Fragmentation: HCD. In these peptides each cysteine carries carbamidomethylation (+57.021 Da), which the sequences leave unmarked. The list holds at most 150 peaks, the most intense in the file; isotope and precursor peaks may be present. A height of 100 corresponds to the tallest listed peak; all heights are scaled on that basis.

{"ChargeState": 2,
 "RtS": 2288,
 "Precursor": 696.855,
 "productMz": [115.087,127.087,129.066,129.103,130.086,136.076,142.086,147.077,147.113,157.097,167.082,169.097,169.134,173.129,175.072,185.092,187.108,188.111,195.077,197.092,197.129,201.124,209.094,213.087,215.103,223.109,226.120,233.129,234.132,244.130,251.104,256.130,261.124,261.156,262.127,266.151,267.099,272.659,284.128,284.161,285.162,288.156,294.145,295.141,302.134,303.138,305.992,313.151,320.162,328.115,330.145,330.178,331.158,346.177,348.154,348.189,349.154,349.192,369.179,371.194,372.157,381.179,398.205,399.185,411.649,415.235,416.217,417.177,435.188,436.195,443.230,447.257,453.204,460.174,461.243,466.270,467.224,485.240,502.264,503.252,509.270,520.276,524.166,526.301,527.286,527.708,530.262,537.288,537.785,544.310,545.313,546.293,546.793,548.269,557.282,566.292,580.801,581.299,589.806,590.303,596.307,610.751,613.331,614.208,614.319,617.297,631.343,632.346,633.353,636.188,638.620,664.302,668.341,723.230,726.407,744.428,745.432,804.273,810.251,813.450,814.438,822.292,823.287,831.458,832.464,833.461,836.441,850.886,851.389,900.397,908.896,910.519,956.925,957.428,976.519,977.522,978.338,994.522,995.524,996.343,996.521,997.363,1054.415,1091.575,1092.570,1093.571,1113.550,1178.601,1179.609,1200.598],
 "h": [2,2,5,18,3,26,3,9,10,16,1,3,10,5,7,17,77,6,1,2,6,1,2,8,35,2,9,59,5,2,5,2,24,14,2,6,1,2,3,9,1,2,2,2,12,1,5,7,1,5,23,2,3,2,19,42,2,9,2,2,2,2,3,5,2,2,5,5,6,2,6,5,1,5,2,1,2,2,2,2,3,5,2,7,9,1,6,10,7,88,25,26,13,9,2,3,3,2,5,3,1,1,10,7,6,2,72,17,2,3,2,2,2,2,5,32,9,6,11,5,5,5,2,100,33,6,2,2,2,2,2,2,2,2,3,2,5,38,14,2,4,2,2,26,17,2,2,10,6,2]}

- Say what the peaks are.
  147.11 -> y1+ +K, 261.16 -> y2+ +N, 348.19 -> y3+ +S, 447.26 -> y4+ +V, 544.31 -> y5+ +P, 631.34 -> y6+ +S, 744.43 -> y7+ +L, 831.46 -> y8+ +S, 994.52 -> y9+ +Y, 1091.58 -> y10+ +P, 546.29 -> y10++, 1178.60 -> y11+ +S, 589.81 -> y11++, 215.10 -> b2+ +DV, 302.13 -> b3+ +S, 399.19 -> b4+ +P, 129.10 -> y1-H2O+, 130.09 -> y1-NH3+, 244.13 -> y2-NH3+, 330.18 -> y3-H2O+, 331.16 -> y3-NH3+, 526.30 -> y5-H2O+, 527.29 -> y5-NH3+, 613.33 -> y6-H2O+, 614.32 -> y6-NH3+, 813.45 -> y8-H2O+, 814.44 -> y8-NH3+, 976.52 -> y9-H2O+, 537.29 -> y10-H2O++, 580.80 -> y11-H2O++, 197.09 -> b2-H2O+, 381.18 -> b4-H2O+, 187.11 -> a2+, 371.19 -> a4+, 157.10 -> internal SP-CO, 167.08 -> internal SP-H2O, 169.13 -> internal PV-CO, 173.13 -> internal SL-CO, 185.09 -> internal SP, 197.13 -> internal PV, 201.12 -> internal SL, 223.11 -> internal YS-CO, 233.13 -> internal PY-CO, 251.10 -> internal YS, 261.12 -> internal PY, 266.15 -> internal VSP-H2O, 284.16 -> internal VSP, 288.16 -> internal SLS, 330.15 -> internal SPY-H2O, 348.15 -> internal SPY, 398.21 -> internal PVSN, 435.19 -> internal SPYS, 461.24 -> internal PYSL, 548.27 -> internal PYSLS, 136.08 -> Imm-Y, 188.11 -> a2+ isotope, 234.13 -> internal PY-CO isotope, 262.13 -> internal PY isotope, 285.16 -> internal VSP isotope, 303.14 -> b3+ isotope, 349.15 -> internal SPY isotope, 349.19 -> y3+ isotope, 436.20 -> internal SPYS isotope, 537.79 -> y10-H2O++ isotope, 545.31 -> y5+ isotope, 546.79 -> y10++ isotope, 581.30 -> y11-H2O++ isotope, 590.30 -> y11++ isotope, 632.35 -> y6+ isotope, 633.35 -> y6+ 2nd isotope, 745.43 -> y7+ isotope, 832.46 -> y8+ isotope, 833.46 -> y8+ 2nd isotope, 977.52 -> y9-H2O+ isotope, 995.52 -> y9+ isotope, 996.52 -> y9+ 2nd isotope, 1092.57 -> y10+ isotope, 1093.57 -> y10+ 2nd isotope, 1179.61 -> y11+ isotope

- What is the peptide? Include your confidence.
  {"DVSPYSLSPVSNK": "firm"}

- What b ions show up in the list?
  b2, b3 and b4.

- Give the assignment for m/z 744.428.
  The signal at m/z 744.428 is annotated y7+: the last 7 residues (LSPVSNK), charge 1+.